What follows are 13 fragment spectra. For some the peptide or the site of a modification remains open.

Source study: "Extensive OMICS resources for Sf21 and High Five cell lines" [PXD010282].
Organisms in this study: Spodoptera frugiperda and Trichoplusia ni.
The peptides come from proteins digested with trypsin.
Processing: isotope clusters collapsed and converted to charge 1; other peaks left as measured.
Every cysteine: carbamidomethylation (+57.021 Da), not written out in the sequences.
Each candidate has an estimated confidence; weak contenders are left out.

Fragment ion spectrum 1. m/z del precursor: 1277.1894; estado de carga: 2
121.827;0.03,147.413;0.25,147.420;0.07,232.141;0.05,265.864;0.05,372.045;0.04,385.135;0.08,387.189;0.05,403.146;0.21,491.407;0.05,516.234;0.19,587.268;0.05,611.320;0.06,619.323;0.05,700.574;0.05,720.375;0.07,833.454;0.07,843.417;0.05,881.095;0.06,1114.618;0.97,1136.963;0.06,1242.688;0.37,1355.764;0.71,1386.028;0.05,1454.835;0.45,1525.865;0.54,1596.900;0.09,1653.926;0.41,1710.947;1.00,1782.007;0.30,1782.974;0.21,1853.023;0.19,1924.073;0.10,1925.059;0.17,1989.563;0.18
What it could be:
  ESDAIIAAAGGAAVIQPALLTGSSGVGR selected as M+1 (almost certain)
Protein: Uncharacterized protein LOC113503547 (LOC113503547, A0A7E5WML4)
Measured neutral mass: 2552.364 Da (M+1 peak)
Peaks accounted for: 232.14 y2; 619.32 y7; 720.38 y8; 833.45 y9; 1114.62 y12; 1242.69 y13; 1355.76 y14; 1454.84 y15; 1525.87 y16; 1596.90 y17; 1653.93 y18; 1710.95 y19; 1782.01 y20; 1853.02 y21; 1924.07 y22; 403.15 b4; 516.23 b5; 385.14 b4-H2O; 387.19 SDAI internal

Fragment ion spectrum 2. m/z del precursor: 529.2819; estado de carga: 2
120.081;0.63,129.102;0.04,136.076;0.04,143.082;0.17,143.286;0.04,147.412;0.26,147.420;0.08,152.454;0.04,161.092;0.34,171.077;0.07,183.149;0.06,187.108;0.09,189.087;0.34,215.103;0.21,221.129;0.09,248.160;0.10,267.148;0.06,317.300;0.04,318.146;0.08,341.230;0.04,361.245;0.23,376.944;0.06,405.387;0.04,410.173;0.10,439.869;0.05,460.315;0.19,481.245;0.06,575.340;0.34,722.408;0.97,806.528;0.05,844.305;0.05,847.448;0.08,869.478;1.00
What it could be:
  STFFN[+0.9840]VLTK (almost certain)
Error: +0.1 ppm
Measured neutral mass: 1056.549 Da
Peaks accounted for: 248.16 y2; 361.25 y3; 460.32 y4; 575.34 y5; 722.41 y6; 869.48 y7; 189.09 b2; 129.10 y1-H2O; 171.08 b2-H2O; 318.15 b3-H2O; 161.09 a2; 187.11 N[+0.9840]V-CO internal; 215.10 N[+0.9840]V internal; 410.17 FFN[+0.9840] internal; 120.08 Imm-F

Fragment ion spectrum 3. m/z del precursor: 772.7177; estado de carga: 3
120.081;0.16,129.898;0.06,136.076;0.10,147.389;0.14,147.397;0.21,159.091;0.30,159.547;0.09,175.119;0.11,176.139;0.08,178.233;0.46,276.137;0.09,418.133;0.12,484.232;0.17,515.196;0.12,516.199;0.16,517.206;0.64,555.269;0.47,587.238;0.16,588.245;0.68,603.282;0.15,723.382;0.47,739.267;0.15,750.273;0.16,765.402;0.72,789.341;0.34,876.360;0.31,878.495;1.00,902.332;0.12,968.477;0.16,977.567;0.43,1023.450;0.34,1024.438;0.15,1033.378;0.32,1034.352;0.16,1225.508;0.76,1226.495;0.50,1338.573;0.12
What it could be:
  AFQHAPLIVLN[+0.9840]SFSGEGMHMK selected as M+1 (highly likely)
Measured neutral mass: 2315.131 Da (M+1 peak)
Peaks accounted for: 603.28 y5; 789.34 y7; 876.36 y8; 1023.45 y9; 1225.51 y11; 1338.57 y12; 484.23 b4; 555.27 b5; 765.40 b7; 878.50 b8; 977.57 b9; 276.14 FQ internal; 120.08 Imm-F

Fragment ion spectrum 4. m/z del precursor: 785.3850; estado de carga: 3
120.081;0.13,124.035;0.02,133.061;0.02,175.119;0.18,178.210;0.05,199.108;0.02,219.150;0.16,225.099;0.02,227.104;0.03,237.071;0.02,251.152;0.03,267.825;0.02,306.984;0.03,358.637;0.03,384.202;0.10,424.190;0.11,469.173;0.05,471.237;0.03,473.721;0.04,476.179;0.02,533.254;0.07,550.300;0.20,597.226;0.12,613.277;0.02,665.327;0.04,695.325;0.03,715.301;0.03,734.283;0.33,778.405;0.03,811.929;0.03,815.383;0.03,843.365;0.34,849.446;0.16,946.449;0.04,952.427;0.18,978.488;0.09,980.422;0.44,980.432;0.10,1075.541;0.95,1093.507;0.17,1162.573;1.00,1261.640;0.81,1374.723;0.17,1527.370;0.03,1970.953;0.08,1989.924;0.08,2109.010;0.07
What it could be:
  FVHSEN[+0.9840]QHLVSPEALDFLDR (highly likely)
Error: -0.3 ppm
Measured neutral mass: 2353.133 Da
Peaks accounted for: 175.12 y1; 550.30 y4; 665.33 y5; 778.41 y6; 849.45 y7; 978.49 y8; 1075.54 y9; 1162.57 y10; 1261.64 y11; 1374.72 y12; 1970.95 y17; 384.20 b3; 471.24 b4; 715.30 b6; 843.37 b7; 980.42 b8; 1093.51 b9; 219.15 a2; 952.43 a8; 199.11 PE-CO internal; 225.10 HS internal; 227.10 PE internal; 251.15 HL internal; 120.08 Imm-F

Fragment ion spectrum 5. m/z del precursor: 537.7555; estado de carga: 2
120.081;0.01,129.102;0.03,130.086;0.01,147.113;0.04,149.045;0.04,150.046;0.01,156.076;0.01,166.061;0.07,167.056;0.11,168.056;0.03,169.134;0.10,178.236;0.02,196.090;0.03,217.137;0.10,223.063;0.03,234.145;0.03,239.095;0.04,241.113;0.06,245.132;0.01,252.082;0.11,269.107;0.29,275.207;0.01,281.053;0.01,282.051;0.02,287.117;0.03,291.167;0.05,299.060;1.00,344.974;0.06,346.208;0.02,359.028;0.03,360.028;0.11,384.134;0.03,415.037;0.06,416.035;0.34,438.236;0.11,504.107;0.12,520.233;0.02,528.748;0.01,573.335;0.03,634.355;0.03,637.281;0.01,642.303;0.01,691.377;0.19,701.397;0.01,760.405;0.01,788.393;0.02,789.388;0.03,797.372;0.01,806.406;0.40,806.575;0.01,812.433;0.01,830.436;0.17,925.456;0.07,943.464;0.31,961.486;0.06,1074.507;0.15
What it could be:
  MHN[+0.9840]GPVFGSK (almost certain)
Error: +0.0 ppm
Protein: Vesicular integral-membrane protein VIP36-like (LOC113506244, A0A7E5WWK7)
Measured neutral mass: 1073.496 Da
Peaks accounted for: 147.11 y1; 234.15 y2; 291.17 y3; 438.24 y4; 634.36 y6; 691.38 y7; 806.41 y8; 943.46 y9; 269.11 b2; 384.13 b3; 637.28 b6; 129.10 y1-H2O; 130.09 y1-NH3; 788.39 y8-H2O; 925.46 y9-H2O; 241.11 a2; 528.75 p-H2O 2+; 1074.51 p; 120.08 Imm-F

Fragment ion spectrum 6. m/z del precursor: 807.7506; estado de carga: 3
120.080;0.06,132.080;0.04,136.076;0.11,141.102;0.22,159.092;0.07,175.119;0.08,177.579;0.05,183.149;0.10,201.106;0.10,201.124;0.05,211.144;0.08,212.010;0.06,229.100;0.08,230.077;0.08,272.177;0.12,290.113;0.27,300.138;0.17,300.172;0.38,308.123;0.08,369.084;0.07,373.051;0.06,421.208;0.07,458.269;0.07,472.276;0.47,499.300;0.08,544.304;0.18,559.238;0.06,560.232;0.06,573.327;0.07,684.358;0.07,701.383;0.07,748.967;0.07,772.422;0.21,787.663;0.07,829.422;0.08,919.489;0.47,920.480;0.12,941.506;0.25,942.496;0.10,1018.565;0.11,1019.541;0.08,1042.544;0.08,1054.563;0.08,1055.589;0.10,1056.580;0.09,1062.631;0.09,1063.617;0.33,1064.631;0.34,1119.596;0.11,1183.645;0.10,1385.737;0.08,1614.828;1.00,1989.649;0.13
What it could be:
  IWISN[+0.9840]GGIAEIM[+15.9949]TVFAQTPVEK (highly likely)
Error: +0.1 ppm
Protein: Very long-chain specific acyl-CoA dehydrogenase, mitochondrial (LOC113500974, A0A7E5WBC8)
Measured neutral mass: 2420.230 Da
Peaks accounted for: 472.28 y4; 573.33 y5; 701.38 y6; 772.42 y7; 919.49 y8; 1018.57 y9; 1119.60 y10; 300.17 b2; 684.36 y6-NH3; 272.18 a2; 230.08 N[+0.9840]GG internal; 120.08 Imm-F; 159.09 Imm-W

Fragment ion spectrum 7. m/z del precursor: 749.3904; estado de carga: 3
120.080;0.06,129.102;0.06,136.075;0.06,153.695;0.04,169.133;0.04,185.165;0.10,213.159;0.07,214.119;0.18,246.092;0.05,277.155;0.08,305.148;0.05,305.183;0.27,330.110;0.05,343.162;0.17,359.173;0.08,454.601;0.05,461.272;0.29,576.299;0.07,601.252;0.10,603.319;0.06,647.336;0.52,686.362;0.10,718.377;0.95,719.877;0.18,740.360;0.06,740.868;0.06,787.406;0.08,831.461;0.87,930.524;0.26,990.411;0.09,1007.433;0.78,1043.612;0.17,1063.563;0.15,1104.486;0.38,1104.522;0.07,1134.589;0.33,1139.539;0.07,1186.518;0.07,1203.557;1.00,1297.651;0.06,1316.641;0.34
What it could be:
  [+43.0058]-AVEEEYKDPVLVLAADGVGTK (more likely than not)
Measured neutral mass: 2245.149 Da
Peaks accounted for: 305.18 y3; 461.27 y5; 576.30 y6; 647.34 y7; 718.38 y8; 831.46 y9; 930.52 y10; 1043.61 y11; 214.12 b2; 343.16 b3; 601.25 b5; 1007.43 b8; 1104.49 b9; 1203.56 b10; 1316.64 b11; 129.10 y1-H2O; 990.41 b8-NH3; 1186.52 b10-NH3; 185.17 VL-CO internal; 213.16 VL internal; 136.08 Imm-Y

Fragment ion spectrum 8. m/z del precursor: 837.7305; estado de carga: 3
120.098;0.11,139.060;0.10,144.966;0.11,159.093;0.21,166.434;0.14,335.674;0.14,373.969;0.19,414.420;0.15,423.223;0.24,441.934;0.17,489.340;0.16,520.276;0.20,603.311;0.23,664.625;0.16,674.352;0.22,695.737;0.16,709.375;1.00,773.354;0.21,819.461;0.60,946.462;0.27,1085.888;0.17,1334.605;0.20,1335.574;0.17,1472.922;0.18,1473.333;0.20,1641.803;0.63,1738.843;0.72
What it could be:
  AQASTNAEPPPIN[+0.9840]SWSGQASNTGPK (highly likely)
Error: +0.9 ppm
Protein: Phosducin-like protein (LOC113507826, A0A7E5X070)
Measured neutral mass: 2510.170 Da
Peaks accounted for: 603.31 y6; 674.35 y7; 946.46 y10; 1334.61 y13; 1641.80 y16; 1738.84 y17; 773.35 b8; 423.22 PPIN[+0.9840] internal; 520.28 PPPIN[+0.9840] internal; 159.09 Imm-W

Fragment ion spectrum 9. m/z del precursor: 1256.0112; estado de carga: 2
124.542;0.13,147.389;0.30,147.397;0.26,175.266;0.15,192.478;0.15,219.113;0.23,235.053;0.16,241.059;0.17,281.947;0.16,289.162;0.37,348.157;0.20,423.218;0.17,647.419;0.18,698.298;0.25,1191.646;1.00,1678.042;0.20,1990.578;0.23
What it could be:
  AFEMDTTEDNNESQSLYMDNR selected as M+1 (about even)
Measured neutral mass: 2510.008 Da (M+1 peak)
Peaks accounted for: 289.16 y2; 698.30 y5; 219.11 b2; 348.16 b3

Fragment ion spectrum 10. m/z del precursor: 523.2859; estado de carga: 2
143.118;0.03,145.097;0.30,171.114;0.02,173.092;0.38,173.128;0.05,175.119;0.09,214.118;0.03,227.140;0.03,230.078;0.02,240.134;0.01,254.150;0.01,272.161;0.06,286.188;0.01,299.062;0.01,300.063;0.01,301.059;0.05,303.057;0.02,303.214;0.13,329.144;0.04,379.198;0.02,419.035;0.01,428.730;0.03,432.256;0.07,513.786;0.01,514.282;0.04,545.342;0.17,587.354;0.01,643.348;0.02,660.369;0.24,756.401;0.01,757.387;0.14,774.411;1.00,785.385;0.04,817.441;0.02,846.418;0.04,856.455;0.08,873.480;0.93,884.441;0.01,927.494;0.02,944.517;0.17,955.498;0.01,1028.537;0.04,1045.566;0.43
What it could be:
  TAVNDIEKR (almost certain)
Error: +0.8 ppm
Measured neutral mass: 1044.557 Da
Peaks accounted for: 175.12 y1; 303.21 y2; 432.26 y3; 545.34 y4; 660.37 y5; 774.41 y6; 873.48 y7; 944.52 y8; 173.09 b2; 272.16 b3; 286.19 y2-NH3; 643.35 y5-NH3; 756.40 y6-H2O; 757.39 y6-NH3; 379.20 y6-NH3 2+; 856.46 y7-NH3; 428.73 y7-NH3 2+; 927.49 y8-NH3; 254.15 b3-H2O; 145.10 a2; 514.28 p-H2O 2+; 1045.57 p; 143.12 AV-CO internal; 171.11 AV internal; 214.12 VN internal; 230.08 ND internal; 329.14 VND internal

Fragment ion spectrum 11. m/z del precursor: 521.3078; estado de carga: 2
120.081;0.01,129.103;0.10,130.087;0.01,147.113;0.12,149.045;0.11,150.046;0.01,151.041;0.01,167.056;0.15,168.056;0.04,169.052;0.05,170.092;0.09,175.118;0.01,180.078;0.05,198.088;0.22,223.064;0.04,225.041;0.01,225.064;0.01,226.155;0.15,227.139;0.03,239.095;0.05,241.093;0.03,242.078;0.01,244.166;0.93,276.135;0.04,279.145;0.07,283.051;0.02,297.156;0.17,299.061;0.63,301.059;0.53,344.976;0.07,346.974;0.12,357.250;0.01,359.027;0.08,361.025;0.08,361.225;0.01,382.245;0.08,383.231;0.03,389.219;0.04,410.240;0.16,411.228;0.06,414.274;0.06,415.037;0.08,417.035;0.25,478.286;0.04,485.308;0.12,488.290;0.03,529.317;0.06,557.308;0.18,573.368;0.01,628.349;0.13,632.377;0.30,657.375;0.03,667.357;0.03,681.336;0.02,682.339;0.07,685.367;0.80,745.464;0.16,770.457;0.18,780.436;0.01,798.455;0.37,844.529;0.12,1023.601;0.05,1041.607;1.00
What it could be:
  QS[-18.0106]VIFAGLPK (highly likely)
Error: -0.8 ppm
Protein: acetyl-CoA C-acetyltransferase (LOC113498020, A0A7E5VZE2)
Measured neutral mass: 1040.601 Da
Peaks accounted for: 147.11 y1; 244.17 y2; 357.25 y3; 414.27 y4; 485.31 y5; 632.38 y6; 745.46 y7; 844.53 y8; 198.09 b2; 297.16 b3; 410.24 b4; 557.31 b5; 628.35 b6; 685.37 b7; 798.46 b8; 129.10 y1-H2O; 130.09 y1-NH3; 226.16 y2-H2O; 227.14 y2-NH3; 180.08 b2-H2O; 279.15 b3-H2O; 667.36 b7-H2O; 780.44 b8-H2O; 170.09 a2; 382.25 a4; 529.32 a5; 657.38 a7; 770.46 a8; 1041.61 p; 276.14 FAG internal; 389.22 IFAG internal; 120.08 Imm-F

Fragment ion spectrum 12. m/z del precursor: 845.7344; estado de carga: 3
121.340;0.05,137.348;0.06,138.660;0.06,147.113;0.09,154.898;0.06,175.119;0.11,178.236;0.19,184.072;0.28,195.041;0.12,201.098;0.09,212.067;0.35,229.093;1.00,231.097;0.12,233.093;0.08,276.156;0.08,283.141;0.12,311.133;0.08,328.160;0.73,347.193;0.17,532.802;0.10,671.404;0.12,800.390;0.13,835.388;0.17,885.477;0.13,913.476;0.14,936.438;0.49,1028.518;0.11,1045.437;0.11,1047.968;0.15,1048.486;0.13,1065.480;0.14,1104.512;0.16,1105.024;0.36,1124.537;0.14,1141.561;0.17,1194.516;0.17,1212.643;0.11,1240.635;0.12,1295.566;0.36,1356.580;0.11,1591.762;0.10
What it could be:
  NNVLSLRN[+0.9840]DNVTEETMEVEAEK (about even)
  NNVLSLRNDN[+0.9840]VTEETMEVEAEK (less likely)
Protein: ribonucleoside-diphosphate reductase (LOC113496347, A0A7E5VSQ2)
Measured neutral mass: 2534.181 Da
Peaks accounted for for the leading candidate: 147.11 y1; 276.16 y2; 347.19 y3; 835.39 y7; 936.44 y8; 1065.48 y9; 1194.52 y10; 1295.57 y11; 1047.97 y18 2+; 1104.51 y19 2+; 229.09 b2; 328.16 b3; 1141.56 b10; 1240.64 b11; 800.39 b14 2+; 212.07 b2-NH3; 311.13 b3-NH3; 1124.54 b10-NH3; 201.10 a2; 231.10 TE internal

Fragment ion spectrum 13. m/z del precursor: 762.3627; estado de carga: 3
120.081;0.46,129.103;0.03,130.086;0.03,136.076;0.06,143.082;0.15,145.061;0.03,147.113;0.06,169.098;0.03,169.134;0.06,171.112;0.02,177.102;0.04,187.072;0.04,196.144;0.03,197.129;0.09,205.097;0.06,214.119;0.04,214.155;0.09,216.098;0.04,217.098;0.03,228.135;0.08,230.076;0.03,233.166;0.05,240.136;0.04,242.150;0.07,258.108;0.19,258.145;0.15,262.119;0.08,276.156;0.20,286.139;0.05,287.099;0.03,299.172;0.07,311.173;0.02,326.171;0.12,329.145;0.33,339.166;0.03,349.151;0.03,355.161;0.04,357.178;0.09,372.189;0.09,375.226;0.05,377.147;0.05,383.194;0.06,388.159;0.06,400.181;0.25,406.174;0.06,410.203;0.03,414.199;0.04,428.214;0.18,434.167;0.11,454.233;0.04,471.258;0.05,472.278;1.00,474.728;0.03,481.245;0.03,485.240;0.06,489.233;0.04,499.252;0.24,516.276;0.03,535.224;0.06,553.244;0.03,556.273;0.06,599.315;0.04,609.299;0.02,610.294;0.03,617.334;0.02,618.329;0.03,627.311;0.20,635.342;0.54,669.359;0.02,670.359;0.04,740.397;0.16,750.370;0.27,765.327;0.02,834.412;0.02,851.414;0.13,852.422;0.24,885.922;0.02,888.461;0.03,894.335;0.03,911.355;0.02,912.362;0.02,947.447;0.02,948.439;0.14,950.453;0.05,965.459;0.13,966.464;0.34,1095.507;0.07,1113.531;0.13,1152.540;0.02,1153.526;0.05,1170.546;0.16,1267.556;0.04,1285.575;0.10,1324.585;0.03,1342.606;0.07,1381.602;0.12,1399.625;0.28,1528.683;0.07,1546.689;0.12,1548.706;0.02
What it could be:
  AAADAVQIFGGN[+0.9840]GFNTDYPVEK (more likely than not)
Measured neutral mass: 2284.066 Da
Peaks accounted for: 147.11 y1; 276.16 y2; 375.23 y3; 472.28 y4; 635.34 y5; 750.37 y6; 851.41 y7; 965.46 y8; 143.08 b2; 214.12 b3; 329.15 b4; 400.18 b5; 499.25 b6; 627.31 b7; 740.40 b8; 129.10 y1-H2O; 130.09 y1-NH3; 258.15 y2-H2O; 617.33 y5-H2O; 947.45 y8-H2O; 948.44 y8-NH3; 1095.51 y9-NH3; 1267.56 y11-NH3; 1381.60 y13-NH3; 481.25 b6-H2O; 609.30 b7-H2O; 372.19 a5; 471.26 a6; 599.32 a7; 169.13 PV-CO internal; 171.11 AV internal; 177.10 FG-CO internal; 187.07 AD internal; 197.13 PV internal; 205.10 FG internal; 214.16 QI-CO internal; 216.10 NT internal; 228.14 VQ internal; 230.08 GGN[+0.9840] internal; 242.15 QI internal; 258.11 AAD internal; 262.12 FN internal; 286.14 DAV internal; 287.10 GGN[+0.9840]G internal; 299.17 AVQ internal; 326.17 PVE internal; 357.18 ADAV internal; 377.15 FGGN[+0.9840] internal; 414.20 DAVQ internal; 434.17 N[+0.9840]GFN internal; 489.23 YPVE internal; 120.08 Imm-F; 136.08 Imm-Y